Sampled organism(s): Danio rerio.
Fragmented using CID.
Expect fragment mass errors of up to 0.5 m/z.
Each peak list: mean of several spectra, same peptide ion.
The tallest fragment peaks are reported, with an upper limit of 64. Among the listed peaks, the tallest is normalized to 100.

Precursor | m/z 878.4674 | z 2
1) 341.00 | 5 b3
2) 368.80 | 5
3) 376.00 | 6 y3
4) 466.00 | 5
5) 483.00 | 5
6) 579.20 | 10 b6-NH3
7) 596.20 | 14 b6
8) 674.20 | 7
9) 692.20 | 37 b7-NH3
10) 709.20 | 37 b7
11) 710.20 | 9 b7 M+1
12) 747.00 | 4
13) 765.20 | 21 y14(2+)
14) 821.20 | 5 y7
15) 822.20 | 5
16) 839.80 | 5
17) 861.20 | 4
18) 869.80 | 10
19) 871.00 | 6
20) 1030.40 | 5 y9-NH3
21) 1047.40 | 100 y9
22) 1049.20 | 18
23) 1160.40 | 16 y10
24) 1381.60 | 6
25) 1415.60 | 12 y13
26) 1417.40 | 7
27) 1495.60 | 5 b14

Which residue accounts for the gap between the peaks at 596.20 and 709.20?
It works out to 113.00, which fits leucine or isoleucine (L/I) (residue mass 113.08).

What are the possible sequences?
ILNPSAIPEGQFIDNK - firm, 99%